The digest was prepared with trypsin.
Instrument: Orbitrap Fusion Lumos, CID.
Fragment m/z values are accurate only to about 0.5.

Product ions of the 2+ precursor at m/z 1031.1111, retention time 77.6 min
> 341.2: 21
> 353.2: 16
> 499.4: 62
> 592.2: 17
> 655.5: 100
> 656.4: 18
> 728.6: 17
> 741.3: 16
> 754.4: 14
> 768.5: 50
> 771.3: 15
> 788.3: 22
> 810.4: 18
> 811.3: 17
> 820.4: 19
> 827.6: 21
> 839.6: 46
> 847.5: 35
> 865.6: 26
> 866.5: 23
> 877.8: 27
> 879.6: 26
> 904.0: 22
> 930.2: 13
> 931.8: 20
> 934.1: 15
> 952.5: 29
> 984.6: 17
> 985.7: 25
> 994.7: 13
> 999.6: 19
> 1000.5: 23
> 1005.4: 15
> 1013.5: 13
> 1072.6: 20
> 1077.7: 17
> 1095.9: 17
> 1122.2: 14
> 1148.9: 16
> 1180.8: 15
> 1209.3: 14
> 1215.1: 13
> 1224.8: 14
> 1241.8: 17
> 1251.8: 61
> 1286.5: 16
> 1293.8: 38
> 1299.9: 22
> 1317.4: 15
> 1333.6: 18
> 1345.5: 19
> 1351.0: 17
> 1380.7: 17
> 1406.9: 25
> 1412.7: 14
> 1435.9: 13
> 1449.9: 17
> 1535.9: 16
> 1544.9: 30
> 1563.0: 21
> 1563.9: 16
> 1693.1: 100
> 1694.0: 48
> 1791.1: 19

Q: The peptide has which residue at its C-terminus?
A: Arginine (R)

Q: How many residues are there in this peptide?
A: 22 residues.

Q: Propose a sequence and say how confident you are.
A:
- IAAIPTGSVALDIALGVGGLPR (confidence 0.99)

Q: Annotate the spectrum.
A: y5 499.4, y7 655.5, y8 768.5, y9 839.6, y10 952.5, y12 1180.8, y13 1251.8, y14 1351.0, y18 1693.1, b9 810.4, b11 994.7, b14 1293.8, b15 1406.9, b17 1563.0, y20-18^2 930.2, b17-18 1544.9, a4 341.2, a16 1435.9, y7 13C 656.4, b17 13C 1563.9, y18 13C 1694.0

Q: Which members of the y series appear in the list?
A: y5, y7, y8, y9, y10, y12, y13, y14 and y18.